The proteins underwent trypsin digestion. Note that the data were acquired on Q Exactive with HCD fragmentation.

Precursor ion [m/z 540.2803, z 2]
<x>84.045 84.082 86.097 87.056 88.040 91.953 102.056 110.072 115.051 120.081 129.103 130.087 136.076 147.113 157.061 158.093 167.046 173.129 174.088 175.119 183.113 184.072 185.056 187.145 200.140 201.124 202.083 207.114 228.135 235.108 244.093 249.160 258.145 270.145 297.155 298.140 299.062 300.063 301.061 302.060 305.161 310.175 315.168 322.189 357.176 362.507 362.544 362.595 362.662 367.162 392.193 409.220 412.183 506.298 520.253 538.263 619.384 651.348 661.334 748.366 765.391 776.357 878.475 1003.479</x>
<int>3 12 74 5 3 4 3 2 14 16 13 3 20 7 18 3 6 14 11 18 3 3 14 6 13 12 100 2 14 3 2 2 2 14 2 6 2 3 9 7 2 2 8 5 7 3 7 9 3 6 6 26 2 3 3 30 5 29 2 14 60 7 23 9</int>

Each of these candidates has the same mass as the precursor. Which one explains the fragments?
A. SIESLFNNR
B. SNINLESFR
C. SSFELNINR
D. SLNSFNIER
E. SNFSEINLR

Answer: B, SNINLESFR.

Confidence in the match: almost certain
Fragment matches: 84.05 -> immonium E-H2O, 86.10 -> immonium L/I, 87.06 -> immonium N, 102.06 -> immonium E, 120.08 -> immonium F, 158.09 -> y1-NH3, 174.09 -> a2, 175.12 -> y1, 184.07 -> b2-H2O, 185.06 -> b2-NH3, 200.14 -> internal NI-CO, 202.08 -> b2, 207.11 -> internal SF-CO, 228.14 -> internal NI, 235.11 -> internal SF, 297.16 -> b3-H2O, 298.14 -> b3-NH3, 305.16 -> y2-NH3, 315.17 -> b3, 322.19 -> y2, 357.18 -> internal NLE, 392.19 -> y3-NH3, 409.22 -> y3, 412.18 -> b4-NH3, 520.25 -> y4-H2O, 538.26 -> y4, 651.35 -> y5, 748.37 -> y6-NH3, 765.39 -> y6, 878.48 -> y7